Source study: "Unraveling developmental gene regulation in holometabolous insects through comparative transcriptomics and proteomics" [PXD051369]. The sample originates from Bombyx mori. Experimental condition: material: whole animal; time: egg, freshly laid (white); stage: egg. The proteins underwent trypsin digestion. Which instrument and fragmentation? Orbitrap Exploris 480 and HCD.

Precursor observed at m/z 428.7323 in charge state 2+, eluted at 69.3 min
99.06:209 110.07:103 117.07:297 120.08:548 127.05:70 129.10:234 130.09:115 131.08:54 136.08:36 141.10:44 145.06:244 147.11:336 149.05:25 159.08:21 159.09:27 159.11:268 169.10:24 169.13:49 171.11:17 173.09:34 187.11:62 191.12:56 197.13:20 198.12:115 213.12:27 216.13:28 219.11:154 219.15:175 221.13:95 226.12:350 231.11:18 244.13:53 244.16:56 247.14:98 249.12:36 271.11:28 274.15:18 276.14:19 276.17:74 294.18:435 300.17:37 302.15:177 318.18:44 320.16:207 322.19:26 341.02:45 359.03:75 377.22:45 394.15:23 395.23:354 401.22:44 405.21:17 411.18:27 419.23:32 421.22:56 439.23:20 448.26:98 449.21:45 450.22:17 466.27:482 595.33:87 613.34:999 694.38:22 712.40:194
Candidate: GSVFATFK
Certainty: 0.99
Modified residues: none; Molecular formula: C41H61N9O11; Theoretical neutral mass: 855.4491 Da; Error: +1.2 ppm; Matched intensity: 83%; Bonds covered: 6 of 7; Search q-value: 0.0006; Stretches of unproven order: G1-S2
Fragment annotation: a2 (117.07), imm. F (120.08), b2-H2O (127.05), y1-H2O (129.10), y1-NH3 (130.09), b2 (145.06), y1 (147.11), SV-CO internal (159.11), SV-H2O internal (169.10), AT internal (173.09), SV internal (187.11), FA-CO internal (191.12), a3 (216.13), FA internal (219.11), VF-CO internal (219.15), TF-CO internal (221.13), b3-H2O (226.12), TF-H2O internal (231.11), b3 (244.13), VF internal (247.14), TF internal (249.12), y2-H2O (276.17), y2 (294.18), FAT-H2O internal (302.15), VFA internal (318.18), FAT internal (320.16), y3-H2O (377.22), y3 (395.23), SVFA internal (405.21), VFAT internal (419.23), y4-H2O (448.26), y4 (466.27), y5-H2O (595.33), y5 (613.34), y6 (712.40)